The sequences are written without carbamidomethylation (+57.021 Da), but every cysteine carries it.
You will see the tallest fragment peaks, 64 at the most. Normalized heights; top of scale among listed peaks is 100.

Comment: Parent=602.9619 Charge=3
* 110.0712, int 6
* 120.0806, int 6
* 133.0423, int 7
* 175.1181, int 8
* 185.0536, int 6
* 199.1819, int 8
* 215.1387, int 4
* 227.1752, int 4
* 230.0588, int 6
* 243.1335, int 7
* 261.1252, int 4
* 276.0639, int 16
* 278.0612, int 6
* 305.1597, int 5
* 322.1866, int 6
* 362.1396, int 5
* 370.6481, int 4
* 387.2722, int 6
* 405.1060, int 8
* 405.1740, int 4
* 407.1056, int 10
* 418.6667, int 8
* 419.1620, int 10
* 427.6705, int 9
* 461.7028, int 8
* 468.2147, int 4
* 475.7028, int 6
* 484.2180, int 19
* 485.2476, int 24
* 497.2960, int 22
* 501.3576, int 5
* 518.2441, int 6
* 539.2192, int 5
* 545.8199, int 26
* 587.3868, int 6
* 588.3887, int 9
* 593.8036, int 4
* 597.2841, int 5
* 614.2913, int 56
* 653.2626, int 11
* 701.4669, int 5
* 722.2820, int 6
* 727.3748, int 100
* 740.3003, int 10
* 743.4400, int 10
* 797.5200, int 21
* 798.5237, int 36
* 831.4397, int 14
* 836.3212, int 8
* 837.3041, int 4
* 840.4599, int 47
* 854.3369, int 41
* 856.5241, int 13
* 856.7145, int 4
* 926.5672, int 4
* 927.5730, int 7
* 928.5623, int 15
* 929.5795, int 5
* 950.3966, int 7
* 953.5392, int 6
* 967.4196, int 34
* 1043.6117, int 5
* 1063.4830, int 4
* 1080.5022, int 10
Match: SAHDQNSNLLIEYFR
Confidence: near certain
Modifications: none
Elemental formula: C79H119N23O26
Monoisotopic mass: 1805.8697 Da
Bonds covered: 10 of 14
Protein: Protein-glutamine gamma-glutamyltransferase 2 (TGM2, P21980)
Position in protein: 303-317
Organism: Homo sapiens
Cleavage: one end was not made by the enzyme
Stretches of unproven order: S1-Q5
Annotation: Imm-H (110.0712), Imm-F (120.0806), y(1) (175.1181), int LL-CO (199.1819), int IE-CO (215.1387), int LL (227.1752), int IE (243.1335), y(2)-NH3 (305.1597), y(2) (322.1866), b(7)-NH3(2+) (362.1396), b(7)(2+) (370.6481), b(8)-H2O(2+) (418.6667), b(8)-NH3(2+) (419.1620), b(8)(2+) (427.6705), b(9)-NH3(2+) (475.7028), b(9)(2+) (484.2180), y(3) (485.2476), b(5) (539.2192), precursor-NH3(3+) (597.2841), y(4) (614.2913), b(6) (653.2626), b(7)-H2O (722.2820), y(5) (727.3748), b(7) (740.3003), b(8)-H2O (836.3212), b(8)-NH3 (837.3041), y(6) (840.4599), b(8) (854.3369), b(9)-NH3 (950.3966), y(7) (953.5392), b(9) (967.4196), b(10)-NH3 (1063.4830), b(10) (1080.5022)

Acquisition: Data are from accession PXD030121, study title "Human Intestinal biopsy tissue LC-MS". Taxonomy: Homo sapiens. Sample details: material: colon biopsy tissue; clinical group: severe ulcerative colitis; treatment: none (no infliximab history). Enzymatic digestion was performed using trypsin. For these measurements the instrument was Orbitrap Exploris 480 and fragmentation was done by HCD.